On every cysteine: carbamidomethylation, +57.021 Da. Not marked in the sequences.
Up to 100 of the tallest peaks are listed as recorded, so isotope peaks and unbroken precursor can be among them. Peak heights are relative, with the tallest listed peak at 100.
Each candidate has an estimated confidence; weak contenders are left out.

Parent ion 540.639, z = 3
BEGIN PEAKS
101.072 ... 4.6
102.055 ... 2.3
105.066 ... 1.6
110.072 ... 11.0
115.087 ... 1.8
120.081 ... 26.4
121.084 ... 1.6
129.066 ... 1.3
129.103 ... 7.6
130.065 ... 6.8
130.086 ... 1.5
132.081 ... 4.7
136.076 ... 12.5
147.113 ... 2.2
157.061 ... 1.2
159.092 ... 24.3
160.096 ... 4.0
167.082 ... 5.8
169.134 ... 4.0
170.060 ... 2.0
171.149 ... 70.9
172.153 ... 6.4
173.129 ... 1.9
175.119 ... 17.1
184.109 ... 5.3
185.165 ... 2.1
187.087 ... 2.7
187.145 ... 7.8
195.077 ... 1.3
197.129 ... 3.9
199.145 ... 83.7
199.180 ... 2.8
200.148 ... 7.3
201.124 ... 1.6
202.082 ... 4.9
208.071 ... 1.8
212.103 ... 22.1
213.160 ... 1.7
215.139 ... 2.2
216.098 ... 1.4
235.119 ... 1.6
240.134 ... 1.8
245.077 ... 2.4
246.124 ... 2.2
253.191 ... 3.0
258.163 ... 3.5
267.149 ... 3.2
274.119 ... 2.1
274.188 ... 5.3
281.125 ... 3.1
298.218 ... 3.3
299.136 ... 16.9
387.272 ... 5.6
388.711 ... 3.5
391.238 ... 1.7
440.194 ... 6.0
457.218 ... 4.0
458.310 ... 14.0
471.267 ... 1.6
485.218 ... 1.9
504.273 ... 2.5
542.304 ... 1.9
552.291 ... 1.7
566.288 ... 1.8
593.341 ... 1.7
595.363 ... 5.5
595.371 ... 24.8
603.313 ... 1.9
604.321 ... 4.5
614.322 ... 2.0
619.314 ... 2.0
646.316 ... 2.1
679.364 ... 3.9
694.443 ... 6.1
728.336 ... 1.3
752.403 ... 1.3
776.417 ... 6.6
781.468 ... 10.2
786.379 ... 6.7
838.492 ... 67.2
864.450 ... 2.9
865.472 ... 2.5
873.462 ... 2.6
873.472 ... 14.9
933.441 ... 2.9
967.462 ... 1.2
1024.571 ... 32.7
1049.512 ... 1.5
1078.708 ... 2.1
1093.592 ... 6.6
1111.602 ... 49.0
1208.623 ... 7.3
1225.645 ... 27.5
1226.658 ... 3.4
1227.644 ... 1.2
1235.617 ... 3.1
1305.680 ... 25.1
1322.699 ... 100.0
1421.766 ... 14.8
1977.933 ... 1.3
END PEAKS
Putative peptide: VVVPNSWGSVHAIVR, very high, 99%
Modified residues: none
Calculated mass: 1618.8944 Da
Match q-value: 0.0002
Fragment ions: 110.07 immonium H, 159.09 immonium W, 160.10 immonium W+i, 169.13 int. VP-CO, 171.15 a2, 172.15 a2+i, 175.12 y1, 184.11 int. PN-CO, 185.17 int. IV-CO, 197.13 int. VP, 199.15 b2, 200.15 b2+i, 202.08 int. NS, 212.10 int. PN, 213.16 int. IV, 246.12 int. SW-CO, 274.12 int. SW, 274.19 y2, 281.13 int. PNS-H2O, 299.14 int. PNS, 387.27 y3, 391.24 y7²⁺, 458.31 y4, 485.22 int. PNSW, 504.27 y9-NH3²⁺, 595.37 y5, 604.32 y11-H2O²⁺, 694.44 y6, 752.40 y14-NH3²⁺, 781.47 y7, 838.49 y8, 1024.57 y9, 1093.59 y10-H2O, 1111.60 y10, 1208.62 y11-NH3, 1225.65 y11, 1226.66 y11+i, 1305.68 y12-NH3, 1322.70 y12, 1421.77 y13

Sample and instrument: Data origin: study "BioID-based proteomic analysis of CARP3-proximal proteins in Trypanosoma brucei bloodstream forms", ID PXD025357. Sampled organism(s): Trypanosoma brucei. The sample was digested using trypsin. Instrument for these spectra: Q Exactive. Processing: isotope clusters collapsed and converted to charge 1; other peaks left as measured.